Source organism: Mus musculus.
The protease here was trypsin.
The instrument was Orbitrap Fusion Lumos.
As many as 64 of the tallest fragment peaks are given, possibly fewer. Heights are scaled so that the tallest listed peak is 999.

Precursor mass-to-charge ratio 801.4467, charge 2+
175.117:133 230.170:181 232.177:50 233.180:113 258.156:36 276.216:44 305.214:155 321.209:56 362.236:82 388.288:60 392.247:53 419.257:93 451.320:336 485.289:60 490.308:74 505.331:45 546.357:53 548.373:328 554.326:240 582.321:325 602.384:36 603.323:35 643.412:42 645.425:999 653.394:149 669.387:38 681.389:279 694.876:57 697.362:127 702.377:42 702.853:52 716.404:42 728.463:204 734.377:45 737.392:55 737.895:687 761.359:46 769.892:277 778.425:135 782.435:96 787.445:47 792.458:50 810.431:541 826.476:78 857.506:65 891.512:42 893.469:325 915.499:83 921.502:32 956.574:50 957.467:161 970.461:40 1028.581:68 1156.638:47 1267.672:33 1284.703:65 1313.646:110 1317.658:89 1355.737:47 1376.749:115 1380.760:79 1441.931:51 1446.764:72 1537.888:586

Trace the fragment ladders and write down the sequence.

Precursor neutral mass is 1600.879 Da (m/z 801.4467, charge state 2+).

y ladder, starting at 19.018 for water plus a proton, read from the C-terminus:
y1 451.320: +432.302 = K(+304.21)
y2 548.373: +97.053 = P
y3 645.425: +97.052 = P
y4 792.458: +147.033 = M(+15.99)
y5 921.502: +129.044 = E
MH+ exceeds the last y ion by 680.38, corresponding to an open gap

b-ion series, N-terminus onward, starting at 1.007 (a proton):
b1 362.236: +361.229 = G with the terminal +304.21
b2 419.257: +57.021 = G
b3 582.321: +163.064 = Y
b4 681.389: +99.068 = V
b5 810.431: +129.042 = E
b6 957.467: +147.036 = M(+15.99)
Gap between the last b ion and the whole peptide (MH+, less water): 626.41 = an open gap

Sequence matched: [TMTpro]-GGYVEM[Oxidation]PPK[TMTpro] (theoretical mass 1600.878 Da).

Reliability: near certain
Ions assigned: 645.425 = y3; 810.431 = b5; 451.320 = y1; 548.373 = y2; 582.321 = b3; 893.469 = b6-CH4SO; 681.389 = b4; 554.326 = a3; 728.463 = y4-CH4SO; 957.467 = b6; 305.214 = cleaved tag; 653.394 = a4; 782.435 = a5; 419.257 = b2; 362.236 = b1; 857.506 = y5-CH4SO; 956.574 = y6-CH4SO; 792.458 = y4; 921.502 = y5